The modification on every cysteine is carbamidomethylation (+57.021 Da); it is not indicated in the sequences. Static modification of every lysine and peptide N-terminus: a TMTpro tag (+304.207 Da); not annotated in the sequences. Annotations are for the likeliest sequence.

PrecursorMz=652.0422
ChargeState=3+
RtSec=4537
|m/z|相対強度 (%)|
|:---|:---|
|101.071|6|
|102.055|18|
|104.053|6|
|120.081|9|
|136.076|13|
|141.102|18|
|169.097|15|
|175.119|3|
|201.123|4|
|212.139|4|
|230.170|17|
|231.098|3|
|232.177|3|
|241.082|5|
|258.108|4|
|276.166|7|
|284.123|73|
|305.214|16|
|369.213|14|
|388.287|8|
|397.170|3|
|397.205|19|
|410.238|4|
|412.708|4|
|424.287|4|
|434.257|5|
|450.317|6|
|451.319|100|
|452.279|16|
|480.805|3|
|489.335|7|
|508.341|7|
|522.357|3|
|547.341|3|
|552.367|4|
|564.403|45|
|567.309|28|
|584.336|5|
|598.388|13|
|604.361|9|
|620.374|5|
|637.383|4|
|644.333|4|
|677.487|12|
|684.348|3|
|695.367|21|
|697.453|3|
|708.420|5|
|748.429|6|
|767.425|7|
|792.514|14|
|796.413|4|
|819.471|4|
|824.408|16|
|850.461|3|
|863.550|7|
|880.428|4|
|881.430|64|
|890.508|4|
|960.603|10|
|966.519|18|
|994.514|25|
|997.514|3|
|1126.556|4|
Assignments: 451.319 y_1+; 564.403 y_2+; 677.487 y_3+; 792.514 y_4+; 863.550 y_5+; 960.603 y_6+; 480.805 y_6++; 452.279 b_1+; 567.309 b_2+; 695.367 b_3+; 824.408 b_4+; 881.430 b_5+; 994.514 b_6+; 424.287 a_1+; 796.413 a_4+; 966.519 a_6+; 141.102 int(PA-CO); 169.097 int(PA); 258.108 int(QE); 284.123 int(PAD); 397.205 int(EGLP); 101.071 Q immonium; 102.055 E immonium; 120.081 F immonium; 305.214 cleaved tag
Matches:
* FDQEGLPADLIK (prob. 0.99)
Modifications: only the fixed ones | Elemental formula: C77[13C]14H146N16[15N]4O26 | Theoretical neutral mass: 1953.1068 Da | Intensity explained: 72% | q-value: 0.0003 | Order not shown by the fragments: none

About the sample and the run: The sample analysed here came from Arabidopsis thaliana. Recorded for this sample: material: seedlings; medium: MS solid medium. Cleaved with trypsin. Instrument: Q Exactive HF; fragmentation: HCD.